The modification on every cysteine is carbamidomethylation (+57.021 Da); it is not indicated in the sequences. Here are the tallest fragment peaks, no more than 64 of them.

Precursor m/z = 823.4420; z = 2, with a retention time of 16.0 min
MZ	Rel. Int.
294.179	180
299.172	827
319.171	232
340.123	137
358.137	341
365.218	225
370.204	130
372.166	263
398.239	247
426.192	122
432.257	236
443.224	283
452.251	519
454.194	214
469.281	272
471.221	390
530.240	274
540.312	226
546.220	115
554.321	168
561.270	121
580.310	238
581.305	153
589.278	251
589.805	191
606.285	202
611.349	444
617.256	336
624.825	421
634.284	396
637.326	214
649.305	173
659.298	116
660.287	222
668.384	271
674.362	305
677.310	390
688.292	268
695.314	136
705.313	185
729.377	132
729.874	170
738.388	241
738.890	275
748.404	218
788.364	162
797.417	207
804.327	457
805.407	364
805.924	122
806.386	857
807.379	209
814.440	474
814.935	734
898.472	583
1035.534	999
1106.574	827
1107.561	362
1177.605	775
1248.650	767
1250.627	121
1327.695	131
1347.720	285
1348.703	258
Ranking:
* GLQVAAAHTEHVLGSR: 99%
Modifications: none
Theoretical neutral mass: 1644.8696 Da
Matched intensity: 55%
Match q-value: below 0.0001
Species: Myxococcus xanthus
Measured neutral mass: 1644.869 Da
Residues whose order the peaks leave open: G1-L2, H11-V12, G14-R16
Ion assignments:
- b3, 299.172
- y3, 319.171
- b4, 398.239
- y4, 432.257
- b5-17, 452.251
- b5, 469.281
- b6, 540.312
- y11-18^2+, 580.310
- b7, 611.349
- y12^2+, 624.825
- y6, 668.384
- y13^2+, 674.362
- y14-18^2+, 729.377
- y14-17^2+, 729.874
- y14^2+, 738.388
- y14^2+ M+1, 738.890
- b8, 748.404
- y7, 797.417
- precursor-18^2+, 814.440
- precursor-17^2+, 814.935
- y8, 898.472
- y9, 1035.534
- y10, 1106.574
- y11, 1177.605
- y12, 1248.650
- b13, 1327.695
- y13, 1347.720

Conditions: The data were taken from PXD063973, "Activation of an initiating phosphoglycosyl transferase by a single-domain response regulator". Sample from Myxococcus xanthus DK 1622. The sample: strain: DK1622 background; material: cells. Digestion of the proteins employed trypsin. Fragmentation: HCD; instrument: Orbitrap Exploris 480.